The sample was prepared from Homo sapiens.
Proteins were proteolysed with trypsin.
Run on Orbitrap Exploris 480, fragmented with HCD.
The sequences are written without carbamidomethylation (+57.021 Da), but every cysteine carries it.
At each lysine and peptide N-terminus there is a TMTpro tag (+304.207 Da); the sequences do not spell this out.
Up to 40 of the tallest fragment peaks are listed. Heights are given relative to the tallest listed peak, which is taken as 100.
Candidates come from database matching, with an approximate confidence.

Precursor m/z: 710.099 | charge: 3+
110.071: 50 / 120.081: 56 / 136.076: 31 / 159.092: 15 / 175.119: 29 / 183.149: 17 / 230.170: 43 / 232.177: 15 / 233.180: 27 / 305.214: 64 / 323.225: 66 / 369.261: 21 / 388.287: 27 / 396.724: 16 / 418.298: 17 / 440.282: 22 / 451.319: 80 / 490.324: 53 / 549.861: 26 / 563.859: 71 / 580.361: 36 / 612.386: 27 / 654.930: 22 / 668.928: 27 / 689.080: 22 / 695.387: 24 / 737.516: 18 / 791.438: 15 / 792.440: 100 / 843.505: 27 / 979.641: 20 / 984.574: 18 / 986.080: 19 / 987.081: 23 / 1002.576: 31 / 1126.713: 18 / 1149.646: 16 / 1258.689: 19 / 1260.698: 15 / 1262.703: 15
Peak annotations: Imm-F = 120.08; cleaved tag = 305.21; b1 2+ = 369.26; y4 2+ = 396.72; y1 = 451.32; b3 2+ = 490.32; b4 2+ = 563.86; y2 = 580.36; b5 2+ = 612.39; b6 2+ = 668.93; y3 = 695.39; b1 = 737.52; y4 = 792.44; b3 = 979.64; y6-H2O = 984.57; y6 = 1002.58; b4 = 1126.71; y7 = 1149.65
Best candidate: KIEFPLPDEK
Reliability: 99%
Next best: n/a
PTMs: only the fixed ones
Matched intensity: 55%
Backbone bonds with an ion: 8 of 9